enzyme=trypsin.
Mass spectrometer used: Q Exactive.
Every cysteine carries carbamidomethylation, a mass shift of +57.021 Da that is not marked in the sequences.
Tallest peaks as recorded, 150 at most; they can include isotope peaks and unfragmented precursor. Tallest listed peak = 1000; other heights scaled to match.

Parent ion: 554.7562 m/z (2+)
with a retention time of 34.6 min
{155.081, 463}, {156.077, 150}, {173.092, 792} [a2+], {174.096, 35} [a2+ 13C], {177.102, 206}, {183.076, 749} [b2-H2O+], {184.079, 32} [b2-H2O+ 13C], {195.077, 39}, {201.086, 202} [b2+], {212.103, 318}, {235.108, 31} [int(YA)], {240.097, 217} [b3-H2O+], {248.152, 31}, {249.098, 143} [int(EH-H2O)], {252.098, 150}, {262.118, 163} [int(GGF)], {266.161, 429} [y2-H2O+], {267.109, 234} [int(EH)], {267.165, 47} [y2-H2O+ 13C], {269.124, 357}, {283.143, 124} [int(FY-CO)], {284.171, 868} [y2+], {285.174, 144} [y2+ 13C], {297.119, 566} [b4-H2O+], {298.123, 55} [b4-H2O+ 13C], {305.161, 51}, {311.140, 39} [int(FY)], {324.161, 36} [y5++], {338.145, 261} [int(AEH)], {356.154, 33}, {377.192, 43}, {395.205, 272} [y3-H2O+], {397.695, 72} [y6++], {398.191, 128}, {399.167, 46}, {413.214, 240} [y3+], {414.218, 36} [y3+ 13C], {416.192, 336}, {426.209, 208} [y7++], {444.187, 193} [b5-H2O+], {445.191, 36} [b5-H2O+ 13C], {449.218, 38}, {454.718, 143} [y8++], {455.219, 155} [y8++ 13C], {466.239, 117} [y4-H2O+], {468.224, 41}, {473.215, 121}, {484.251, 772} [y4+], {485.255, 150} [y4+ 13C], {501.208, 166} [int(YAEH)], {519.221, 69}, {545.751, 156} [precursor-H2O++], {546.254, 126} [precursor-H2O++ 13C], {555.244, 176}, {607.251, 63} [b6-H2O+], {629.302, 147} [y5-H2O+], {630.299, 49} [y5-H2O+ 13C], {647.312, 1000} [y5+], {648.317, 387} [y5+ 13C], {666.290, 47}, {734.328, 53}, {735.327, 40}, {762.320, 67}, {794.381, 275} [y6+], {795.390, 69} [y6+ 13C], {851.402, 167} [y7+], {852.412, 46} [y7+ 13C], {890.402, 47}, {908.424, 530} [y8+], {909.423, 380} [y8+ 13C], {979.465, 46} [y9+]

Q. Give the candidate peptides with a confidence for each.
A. EAGGFYAEHK (near certain, 99%)

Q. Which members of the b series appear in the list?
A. b2.

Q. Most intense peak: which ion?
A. The peak at m/z 647.312 is assigned to y5+, which represents the last 5 residues (YAEHK), charge 1+.